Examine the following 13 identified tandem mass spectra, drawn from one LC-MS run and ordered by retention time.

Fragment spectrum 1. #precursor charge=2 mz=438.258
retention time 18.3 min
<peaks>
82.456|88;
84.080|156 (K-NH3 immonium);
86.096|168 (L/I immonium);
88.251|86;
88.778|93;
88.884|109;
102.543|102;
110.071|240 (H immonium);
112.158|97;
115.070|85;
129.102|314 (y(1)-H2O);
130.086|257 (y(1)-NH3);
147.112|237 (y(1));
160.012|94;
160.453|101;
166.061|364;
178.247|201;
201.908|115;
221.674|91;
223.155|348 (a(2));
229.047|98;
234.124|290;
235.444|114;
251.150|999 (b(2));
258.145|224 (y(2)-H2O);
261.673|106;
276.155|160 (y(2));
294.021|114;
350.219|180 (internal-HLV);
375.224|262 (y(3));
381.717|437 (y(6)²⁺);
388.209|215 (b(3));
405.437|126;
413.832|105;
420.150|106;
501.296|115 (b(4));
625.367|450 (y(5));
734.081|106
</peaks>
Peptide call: LHHLVEK (99%)
Molecular formula: C40H66N12O10 | Explained intensity: 63% | Measured neutral mass: 874.501 Da | Residues the ladder does not order: none

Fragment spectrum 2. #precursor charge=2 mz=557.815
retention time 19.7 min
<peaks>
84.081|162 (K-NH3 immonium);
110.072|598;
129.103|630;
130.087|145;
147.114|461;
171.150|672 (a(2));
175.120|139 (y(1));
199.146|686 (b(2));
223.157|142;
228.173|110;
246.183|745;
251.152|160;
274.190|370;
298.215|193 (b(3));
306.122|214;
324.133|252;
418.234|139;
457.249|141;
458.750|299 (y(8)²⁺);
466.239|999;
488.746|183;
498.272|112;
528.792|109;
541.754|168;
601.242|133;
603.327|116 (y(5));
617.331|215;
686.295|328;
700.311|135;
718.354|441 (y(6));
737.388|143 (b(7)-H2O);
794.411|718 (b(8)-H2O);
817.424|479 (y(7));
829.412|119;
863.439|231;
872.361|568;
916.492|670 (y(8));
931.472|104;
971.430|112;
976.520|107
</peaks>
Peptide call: VVVVDENGKR (99%)
Molecular formula: C47H83N15O16 | Explained intensity: 38% | Measured neutral mass: 1113.615 Da | Residues the ladder does not order: E6-K9

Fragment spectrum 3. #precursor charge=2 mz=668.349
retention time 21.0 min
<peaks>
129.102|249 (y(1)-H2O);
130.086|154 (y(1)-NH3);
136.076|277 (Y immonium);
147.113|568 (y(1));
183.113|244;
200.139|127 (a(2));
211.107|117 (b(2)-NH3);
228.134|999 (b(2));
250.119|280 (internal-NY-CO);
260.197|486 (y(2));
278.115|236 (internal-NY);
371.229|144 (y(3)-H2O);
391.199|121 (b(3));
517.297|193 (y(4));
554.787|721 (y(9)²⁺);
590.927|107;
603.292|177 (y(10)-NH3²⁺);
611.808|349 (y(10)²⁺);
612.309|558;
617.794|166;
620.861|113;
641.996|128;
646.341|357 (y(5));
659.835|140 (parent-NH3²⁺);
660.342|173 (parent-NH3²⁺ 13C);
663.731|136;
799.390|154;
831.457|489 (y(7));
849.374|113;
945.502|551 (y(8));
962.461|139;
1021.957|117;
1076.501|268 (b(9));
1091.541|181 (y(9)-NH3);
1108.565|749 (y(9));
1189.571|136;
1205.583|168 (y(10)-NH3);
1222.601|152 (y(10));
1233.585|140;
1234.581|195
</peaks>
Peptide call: INYNGKEQEIK (99%)
Molecular formula: C58H94N16O20 | Explained intensity: 78% | Measured neutral mass: 1334.683 Da | Residues the ladder does not order: G5-K6, Q8-E9

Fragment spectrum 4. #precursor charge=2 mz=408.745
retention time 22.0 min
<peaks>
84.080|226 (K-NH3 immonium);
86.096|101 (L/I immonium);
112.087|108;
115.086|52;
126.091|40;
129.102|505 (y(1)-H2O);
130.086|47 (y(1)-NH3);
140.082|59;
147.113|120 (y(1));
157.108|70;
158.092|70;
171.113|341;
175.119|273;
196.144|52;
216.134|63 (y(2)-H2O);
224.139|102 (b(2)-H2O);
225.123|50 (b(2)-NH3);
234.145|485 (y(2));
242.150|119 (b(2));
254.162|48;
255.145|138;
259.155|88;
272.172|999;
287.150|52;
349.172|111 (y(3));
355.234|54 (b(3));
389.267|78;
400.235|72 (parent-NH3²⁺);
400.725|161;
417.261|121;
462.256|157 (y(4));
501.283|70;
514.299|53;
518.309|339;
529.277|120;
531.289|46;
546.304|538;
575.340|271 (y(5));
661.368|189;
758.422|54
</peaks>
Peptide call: (ac)-AKILDSK (99%)
Molecular formula: C36H65N9O12 | Explained intensity: 37% | Measured neutral mass: 815.475 Da | Residues the ladder does not order: A1-K2

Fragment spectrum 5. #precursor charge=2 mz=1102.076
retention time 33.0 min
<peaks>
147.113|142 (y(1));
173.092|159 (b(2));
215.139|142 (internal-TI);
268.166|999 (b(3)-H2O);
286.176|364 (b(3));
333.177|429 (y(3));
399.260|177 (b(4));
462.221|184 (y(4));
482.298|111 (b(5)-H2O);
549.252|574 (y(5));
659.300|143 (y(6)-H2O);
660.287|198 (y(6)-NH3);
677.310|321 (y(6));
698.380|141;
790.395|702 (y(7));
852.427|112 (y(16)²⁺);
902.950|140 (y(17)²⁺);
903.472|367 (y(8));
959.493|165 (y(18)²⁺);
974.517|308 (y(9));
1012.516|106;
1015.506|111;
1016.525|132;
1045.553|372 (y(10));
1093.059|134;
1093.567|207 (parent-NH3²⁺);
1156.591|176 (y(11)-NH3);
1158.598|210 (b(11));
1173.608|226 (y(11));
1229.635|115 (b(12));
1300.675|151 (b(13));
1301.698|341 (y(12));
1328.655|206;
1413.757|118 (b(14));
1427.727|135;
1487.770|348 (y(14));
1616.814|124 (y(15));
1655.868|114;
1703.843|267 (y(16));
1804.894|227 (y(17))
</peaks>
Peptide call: ATILTSEGEKQAAILQSEGEK (99%)
Molecular formula: C93H159N25O36 | Explained intensity: 89% | Measured neutral mass: 2202.137 Da | Residues the ladder does not order: A1-T2, G8-E9, G19-E20

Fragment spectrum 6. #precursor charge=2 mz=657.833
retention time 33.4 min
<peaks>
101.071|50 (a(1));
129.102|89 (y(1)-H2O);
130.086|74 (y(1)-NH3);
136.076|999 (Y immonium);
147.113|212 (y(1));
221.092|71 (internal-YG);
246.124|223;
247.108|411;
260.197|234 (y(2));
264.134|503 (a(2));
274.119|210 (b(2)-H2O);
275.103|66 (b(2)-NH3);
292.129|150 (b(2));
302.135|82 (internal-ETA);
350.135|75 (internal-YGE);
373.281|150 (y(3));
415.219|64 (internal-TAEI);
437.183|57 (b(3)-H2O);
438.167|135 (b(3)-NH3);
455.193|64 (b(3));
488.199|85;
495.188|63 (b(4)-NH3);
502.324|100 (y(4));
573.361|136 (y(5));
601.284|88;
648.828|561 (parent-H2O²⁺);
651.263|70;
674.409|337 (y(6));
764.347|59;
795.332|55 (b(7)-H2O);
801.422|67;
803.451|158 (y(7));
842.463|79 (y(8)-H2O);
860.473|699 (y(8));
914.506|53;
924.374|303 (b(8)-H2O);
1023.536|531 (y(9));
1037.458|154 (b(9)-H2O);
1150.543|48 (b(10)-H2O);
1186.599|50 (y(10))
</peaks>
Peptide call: QYYGETAEILK (99%)
Molecular formula: C60H91N13O20 | Explained intensity: 86% | Measured neutral mass: 1313.651 Da | Residues the ladder does not order: none

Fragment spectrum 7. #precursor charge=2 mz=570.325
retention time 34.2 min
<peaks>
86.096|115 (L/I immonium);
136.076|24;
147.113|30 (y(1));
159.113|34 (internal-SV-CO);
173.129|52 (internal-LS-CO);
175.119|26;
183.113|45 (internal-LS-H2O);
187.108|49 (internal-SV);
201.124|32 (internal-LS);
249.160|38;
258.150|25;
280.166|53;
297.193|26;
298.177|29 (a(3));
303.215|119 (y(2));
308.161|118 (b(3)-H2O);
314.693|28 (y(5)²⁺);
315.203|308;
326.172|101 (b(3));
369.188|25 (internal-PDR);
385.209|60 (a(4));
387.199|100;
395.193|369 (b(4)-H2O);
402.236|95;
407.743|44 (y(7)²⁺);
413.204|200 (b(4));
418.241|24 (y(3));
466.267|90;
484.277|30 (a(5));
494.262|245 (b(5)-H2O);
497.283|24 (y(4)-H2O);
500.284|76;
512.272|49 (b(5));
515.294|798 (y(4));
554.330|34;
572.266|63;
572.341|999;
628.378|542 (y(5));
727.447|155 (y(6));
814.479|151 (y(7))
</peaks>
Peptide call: (pyro)-QTLSVLPDRK (99%)
Molecular formula: C50H86N14O16 | Explained intensity: 64% | Measured neutral mass: 1138.635 Da | Residues the ladder does not order: Q1-L3

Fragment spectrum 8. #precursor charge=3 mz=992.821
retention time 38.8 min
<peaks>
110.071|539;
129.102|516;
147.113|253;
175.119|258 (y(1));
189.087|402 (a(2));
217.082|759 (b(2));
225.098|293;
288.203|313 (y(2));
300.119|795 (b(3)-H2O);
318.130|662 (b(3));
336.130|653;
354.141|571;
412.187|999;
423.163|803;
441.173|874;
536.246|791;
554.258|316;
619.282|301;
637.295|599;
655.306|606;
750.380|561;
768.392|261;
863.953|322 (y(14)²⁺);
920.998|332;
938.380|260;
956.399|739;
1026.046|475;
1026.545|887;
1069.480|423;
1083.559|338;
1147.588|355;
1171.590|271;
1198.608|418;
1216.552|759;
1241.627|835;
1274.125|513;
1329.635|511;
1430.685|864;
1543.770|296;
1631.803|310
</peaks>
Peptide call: SETISTQDM(ox)QLNTGWYVFGTKRELR (90%)
Molecular formula: C129H202N36O43S | Explained intensity: 17% | Measured neutral mass: 2975.441 Da | Residues the ladder does not order: S1-E2, I4-L11, N12-E23

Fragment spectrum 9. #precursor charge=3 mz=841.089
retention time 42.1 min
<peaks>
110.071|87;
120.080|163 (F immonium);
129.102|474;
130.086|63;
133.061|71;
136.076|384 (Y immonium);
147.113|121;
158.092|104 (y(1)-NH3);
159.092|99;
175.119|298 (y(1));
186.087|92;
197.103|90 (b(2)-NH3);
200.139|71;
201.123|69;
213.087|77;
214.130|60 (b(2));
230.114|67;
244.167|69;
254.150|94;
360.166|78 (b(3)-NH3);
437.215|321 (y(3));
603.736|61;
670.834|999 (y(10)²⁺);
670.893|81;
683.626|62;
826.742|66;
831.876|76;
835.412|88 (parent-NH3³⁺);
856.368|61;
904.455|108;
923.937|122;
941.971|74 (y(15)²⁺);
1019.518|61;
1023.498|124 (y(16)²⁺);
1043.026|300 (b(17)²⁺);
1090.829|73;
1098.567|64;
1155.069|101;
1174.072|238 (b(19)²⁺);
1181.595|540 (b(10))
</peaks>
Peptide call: GRYVYTNVIDLREQVYDFDR (90%)
Molecular formula: C113H169N31O35 | Explained intensity: 62% | Measured neutral mass: 2520.245 Da | Residues the ladder does not order: G1-R2, Y3-V4, T6-D10, L11-D17, F18-D19

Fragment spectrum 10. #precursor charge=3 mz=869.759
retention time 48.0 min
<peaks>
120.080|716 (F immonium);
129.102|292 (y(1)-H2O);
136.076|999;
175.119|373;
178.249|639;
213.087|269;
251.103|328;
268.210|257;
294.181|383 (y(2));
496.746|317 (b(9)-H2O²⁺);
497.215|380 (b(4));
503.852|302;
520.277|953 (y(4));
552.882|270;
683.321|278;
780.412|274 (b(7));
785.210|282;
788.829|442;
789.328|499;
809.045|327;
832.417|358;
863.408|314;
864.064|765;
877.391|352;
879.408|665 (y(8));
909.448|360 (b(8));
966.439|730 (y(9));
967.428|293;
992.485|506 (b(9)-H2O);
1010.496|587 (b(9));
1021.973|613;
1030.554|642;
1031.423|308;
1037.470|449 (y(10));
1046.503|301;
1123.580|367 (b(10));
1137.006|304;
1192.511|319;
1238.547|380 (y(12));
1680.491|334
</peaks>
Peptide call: VMHELGIETLFVSNASGGMNPEFK (90%)
Molecular formula: C115H179N29O36S2 | Explained intensity: 42% | Measured neutral mass: 2606.255 Da | Residues the ladder does not order: V1-E4, L5-I7, F11-V12, S13-N14, G17-N20, P21-E22, F23-K24

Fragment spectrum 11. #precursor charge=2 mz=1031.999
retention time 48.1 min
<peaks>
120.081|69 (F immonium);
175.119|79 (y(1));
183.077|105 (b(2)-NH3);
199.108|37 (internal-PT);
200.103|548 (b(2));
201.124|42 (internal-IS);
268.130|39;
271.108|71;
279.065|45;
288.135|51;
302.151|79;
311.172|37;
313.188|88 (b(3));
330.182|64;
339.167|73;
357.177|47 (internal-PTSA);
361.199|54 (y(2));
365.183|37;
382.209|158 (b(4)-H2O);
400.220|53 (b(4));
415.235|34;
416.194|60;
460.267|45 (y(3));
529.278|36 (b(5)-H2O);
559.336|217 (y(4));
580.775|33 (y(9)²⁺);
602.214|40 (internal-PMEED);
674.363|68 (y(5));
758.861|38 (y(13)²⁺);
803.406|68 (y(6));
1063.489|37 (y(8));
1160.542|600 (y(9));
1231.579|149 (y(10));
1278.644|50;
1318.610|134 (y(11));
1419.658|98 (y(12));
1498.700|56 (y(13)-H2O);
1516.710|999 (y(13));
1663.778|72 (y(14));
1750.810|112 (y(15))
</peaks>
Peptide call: AQISFPTSAPMEEDVVWR (99%)
Molecular formula: C92H139N23O29S | Explained intensity: 86% | Measured neutral mass: 2061.983 Da | Residues the ladder does not order: A1-Q2, M11-E12

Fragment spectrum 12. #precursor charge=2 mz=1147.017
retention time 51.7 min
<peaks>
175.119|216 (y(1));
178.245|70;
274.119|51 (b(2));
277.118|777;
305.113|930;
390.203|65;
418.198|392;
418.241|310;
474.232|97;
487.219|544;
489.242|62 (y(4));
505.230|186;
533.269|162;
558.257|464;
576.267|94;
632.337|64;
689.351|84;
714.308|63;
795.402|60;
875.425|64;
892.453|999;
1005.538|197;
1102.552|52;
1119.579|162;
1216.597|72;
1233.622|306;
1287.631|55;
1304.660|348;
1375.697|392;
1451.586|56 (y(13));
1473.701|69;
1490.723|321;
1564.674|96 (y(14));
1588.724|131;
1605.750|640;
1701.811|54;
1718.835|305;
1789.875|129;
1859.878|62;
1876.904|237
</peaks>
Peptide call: SWIDNILEDESNVSSDAENR (90%)
Molecular formula: C94H145N27O40 | Explained intensity: 5% | Measured neutral mass: 2292.019 Da | Residues the ladder does not order: S1-W2, I3-I6, E8-D16, A17-N19

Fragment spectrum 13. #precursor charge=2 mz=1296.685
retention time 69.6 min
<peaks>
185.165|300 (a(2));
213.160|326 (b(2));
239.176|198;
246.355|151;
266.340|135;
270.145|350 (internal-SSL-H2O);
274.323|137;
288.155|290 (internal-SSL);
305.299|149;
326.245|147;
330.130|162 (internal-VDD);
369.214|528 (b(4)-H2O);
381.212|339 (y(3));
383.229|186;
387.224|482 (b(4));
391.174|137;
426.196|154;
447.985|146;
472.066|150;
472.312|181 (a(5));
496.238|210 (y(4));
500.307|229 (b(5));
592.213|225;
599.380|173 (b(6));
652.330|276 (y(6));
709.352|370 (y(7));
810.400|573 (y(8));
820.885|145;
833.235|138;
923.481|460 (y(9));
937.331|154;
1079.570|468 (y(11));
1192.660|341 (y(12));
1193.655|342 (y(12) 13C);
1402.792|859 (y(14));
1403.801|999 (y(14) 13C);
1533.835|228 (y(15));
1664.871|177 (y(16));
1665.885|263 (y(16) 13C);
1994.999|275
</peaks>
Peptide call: IVSSLVDDVMMPIIGVLTGGVDFSK (99%)
Molecular formula: C116H194N26O36S2 | Explained intensity: 77% | Measured neutral mass: 2591.355 Da | Residues the ladder does not order: I1-V2, D7-V9, P12-I13, G15-V16, G20-V21, F23-K25

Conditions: Sample origin: Prevotella intermedia ATCC 25611 = DSM 20706. The sample: strain: ATCC 25611. Protease for the digest: trypsin. For these measurements the instrument was Orbitrap Fusion Lumos.